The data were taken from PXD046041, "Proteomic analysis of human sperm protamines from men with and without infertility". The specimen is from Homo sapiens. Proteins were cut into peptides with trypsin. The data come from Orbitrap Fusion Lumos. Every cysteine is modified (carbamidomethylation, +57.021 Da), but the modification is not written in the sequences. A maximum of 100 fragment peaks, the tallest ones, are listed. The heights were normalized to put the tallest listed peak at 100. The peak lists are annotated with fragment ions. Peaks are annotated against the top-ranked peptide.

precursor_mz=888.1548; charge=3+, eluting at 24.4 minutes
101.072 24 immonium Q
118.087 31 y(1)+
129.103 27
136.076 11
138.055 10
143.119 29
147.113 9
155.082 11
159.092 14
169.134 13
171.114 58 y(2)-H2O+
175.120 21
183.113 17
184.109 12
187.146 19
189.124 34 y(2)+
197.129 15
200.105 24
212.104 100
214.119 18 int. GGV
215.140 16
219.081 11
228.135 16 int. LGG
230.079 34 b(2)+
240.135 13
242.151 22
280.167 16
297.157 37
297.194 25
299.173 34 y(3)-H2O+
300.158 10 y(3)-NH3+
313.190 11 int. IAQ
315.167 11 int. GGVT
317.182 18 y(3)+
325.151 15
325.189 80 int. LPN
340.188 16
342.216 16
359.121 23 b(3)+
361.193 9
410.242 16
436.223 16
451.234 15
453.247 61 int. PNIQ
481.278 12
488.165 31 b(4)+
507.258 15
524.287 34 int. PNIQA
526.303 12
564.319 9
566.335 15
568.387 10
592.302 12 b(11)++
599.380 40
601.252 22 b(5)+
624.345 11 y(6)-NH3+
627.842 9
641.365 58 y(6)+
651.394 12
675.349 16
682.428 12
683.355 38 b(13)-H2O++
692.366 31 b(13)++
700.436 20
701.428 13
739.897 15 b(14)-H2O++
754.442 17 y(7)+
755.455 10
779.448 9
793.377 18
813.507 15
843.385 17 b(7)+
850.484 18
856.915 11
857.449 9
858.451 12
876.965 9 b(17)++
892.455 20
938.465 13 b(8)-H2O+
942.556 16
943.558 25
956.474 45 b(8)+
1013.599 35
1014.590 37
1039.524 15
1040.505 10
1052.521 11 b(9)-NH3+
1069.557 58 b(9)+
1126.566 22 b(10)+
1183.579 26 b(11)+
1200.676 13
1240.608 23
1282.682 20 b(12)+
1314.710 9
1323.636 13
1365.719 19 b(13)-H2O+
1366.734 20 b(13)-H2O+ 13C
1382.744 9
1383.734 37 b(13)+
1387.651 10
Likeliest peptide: NDEELNKLLGGVTIAQGGVLPNIQAV (firm)
Modified residues: none
Chemical formula: C116H196N32O39
Calculated monoisotopic mass: 2661.4337 Da
Backbone bonds with an ion: 17 of 25
Peptide ends: one end was not made by the enzyme